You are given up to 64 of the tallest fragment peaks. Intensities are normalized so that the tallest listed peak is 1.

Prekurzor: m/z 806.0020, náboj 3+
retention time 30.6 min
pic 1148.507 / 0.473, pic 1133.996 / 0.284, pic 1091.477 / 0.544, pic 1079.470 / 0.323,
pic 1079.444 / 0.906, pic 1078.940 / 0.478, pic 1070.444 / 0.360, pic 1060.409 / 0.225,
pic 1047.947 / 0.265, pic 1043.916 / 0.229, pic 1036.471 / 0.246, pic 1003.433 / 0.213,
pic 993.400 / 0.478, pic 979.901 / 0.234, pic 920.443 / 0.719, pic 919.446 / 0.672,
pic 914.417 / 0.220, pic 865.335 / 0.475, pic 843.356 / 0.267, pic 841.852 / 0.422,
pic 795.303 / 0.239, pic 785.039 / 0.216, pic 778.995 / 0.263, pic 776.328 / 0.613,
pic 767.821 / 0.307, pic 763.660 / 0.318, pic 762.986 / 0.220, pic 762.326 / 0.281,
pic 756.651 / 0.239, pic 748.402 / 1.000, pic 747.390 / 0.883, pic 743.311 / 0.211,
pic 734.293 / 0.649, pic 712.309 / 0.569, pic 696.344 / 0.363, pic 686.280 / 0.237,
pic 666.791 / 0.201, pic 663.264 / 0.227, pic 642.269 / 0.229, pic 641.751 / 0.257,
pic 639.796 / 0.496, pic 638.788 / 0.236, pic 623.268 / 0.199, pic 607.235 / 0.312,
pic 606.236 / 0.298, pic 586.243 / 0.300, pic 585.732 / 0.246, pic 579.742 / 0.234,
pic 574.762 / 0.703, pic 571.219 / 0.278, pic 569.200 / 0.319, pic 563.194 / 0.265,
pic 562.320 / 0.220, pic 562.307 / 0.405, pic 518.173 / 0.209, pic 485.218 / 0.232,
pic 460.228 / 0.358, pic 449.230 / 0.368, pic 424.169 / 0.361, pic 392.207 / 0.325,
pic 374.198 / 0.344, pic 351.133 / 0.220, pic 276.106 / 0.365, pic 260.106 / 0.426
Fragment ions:
ion	m/z
y3 +HHV	392.207
y4 +G	449.230
y5 +L	562.307
y8 +GGA	747.390
y8(2+)	374.198
y10 +GD	919.446
y10(2+)	460.228
y12 +GD	1091.477
y13 +G	1148.507
y13(2+)	574.762
y14(2+) +Q	638.788
y15(2+) +M(ox)	712.309
y16(2+) +Q	776.328
y17(2+) +M	841.852
y21(2+)	1078.940
y22(3+) +Q	762.326
b2 +MQ	260.106
b5 +AQM(ox)	606.236
b6 +Q	734.293
b7 +M	865.335
b8 +Q	993.400
y16-NH3(2+)	767.821
y21-NH3(2+)	1070.444
y22-H2O(2+)	1133.996
y10+i	920.443
y21(2+)+i	1079.444
Putative peptide: MQAQM(ox)QMQM(ox)QGGDGDGGALGHHV (90%) / M(ox)QAQMQMQM(ox)QGGDGDGGALGHHV (5%)
Elemental formula: C94H150N32O35S4
Calculated mass: 2414.9824 Da
Error: +0.7 ppm
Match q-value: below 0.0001
Protein's organism: Homo sapiens
Observed mass: 2414.984 Da
Stretches of unproven order: A3-M5, G12-D13, G14-D15, G16-A18, H21-V23

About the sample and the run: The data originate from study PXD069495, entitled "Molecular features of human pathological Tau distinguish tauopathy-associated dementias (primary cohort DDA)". The sample comes from Homo sapiens. Sample details: material: cerebral cortex; clinical group: chronic traumatic encephalopathy; extract: sarkosyl-insoluble fraction. Proteins were digested with trypsin. Acquisition was done on timsTOF Pro.